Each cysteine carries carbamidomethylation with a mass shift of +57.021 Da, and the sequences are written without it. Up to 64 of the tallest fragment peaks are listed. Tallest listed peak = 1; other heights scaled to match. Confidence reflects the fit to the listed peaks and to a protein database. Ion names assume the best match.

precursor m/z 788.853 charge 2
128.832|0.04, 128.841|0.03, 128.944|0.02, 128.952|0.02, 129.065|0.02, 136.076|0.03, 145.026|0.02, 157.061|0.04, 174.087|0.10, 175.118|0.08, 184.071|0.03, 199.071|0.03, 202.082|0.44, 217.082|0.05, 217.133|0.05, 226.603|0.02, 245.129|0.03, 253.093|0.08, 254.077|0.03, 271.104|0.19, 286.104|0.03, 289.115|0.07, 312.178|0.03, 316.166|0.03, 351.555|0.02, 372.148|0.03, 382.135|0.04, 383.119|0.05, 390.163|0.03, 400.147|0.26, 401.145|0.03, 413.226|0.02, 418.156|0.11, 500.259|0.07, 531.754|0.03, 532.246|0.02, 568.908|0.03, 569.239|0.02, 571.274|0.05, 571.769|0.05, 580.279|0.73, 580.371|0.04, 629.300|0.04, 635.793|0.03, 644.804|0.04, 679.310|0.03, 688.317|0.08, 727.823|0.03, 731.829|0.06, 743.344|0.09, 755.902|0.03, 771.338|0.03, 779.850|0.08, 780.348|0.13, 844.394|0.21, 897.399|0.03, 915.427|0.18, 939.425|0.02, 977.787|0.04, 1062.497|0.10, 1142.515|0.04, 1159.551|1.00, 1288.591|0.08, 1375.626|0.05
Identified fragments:
1159.551	y10
580.279	y10(2+)
202.082	b2
400.147	b4-H2O
844.394	y7
271.104	b3-H2O
915.427	y8
780.348	p-H2O(2+) isotope
418.156	b4
1062.497	y9
174.087	a2
743.344	y6
175.118	y1
779.850	p-H2O(2+)
688.317	y12(2+)
1288.591	y11
500.259	y4
289.115	b3
731.829	y13(2+)
1375.626	y12
217.082	int. SE
571.769	y10-NH3(2+)
571.274	y10-H2O(2+)
217.133	int. PF-CO
644.804	y11(2+)
629.300	y5
1142.515	y10-NH3
199.071	int. SE-H2O
184.071	b2-H2O
635.793	y11-H2O(2+)
245.129	int. PF
316.166	int. PFA
531.754	y9(2+)
312.178	y2
390.163	a4
679.310	y12-H2O(2+)
413.226	y3
Shortlist:
* NSSEPFATNESTHR, almost certain
PTMs: none
Formula: C64H97N21O26
Share of listed intensity explained: 85%
Cleavages seen: 13 of 13
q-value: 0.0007
Protein match: Eukaryotic translation initiation factor 3 subunit I (WBGene00108158, A0A2A6BLE7)
Position in protein: 177-190
Protein's organism: Pristionchus pacificus
Observed mass: 1575.691 Da
Stretches of unproven order: none

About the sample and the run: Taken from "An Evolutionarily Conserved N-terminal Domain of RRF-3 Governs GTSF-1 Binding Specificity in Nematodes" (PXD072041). Species listed for the study: Caenorhabditis briggsae and Pristionchus pacificus. Conditions of this sample: material: whole animals (gravid adults); genotype: wild type; treatment: IgG control (rabbit IgG); time: adult; extract: immunoprecipitation. The proteins were cleaved with trypsin. Acquisition details: instrument Q Exactive Plus, fragmentation HCD.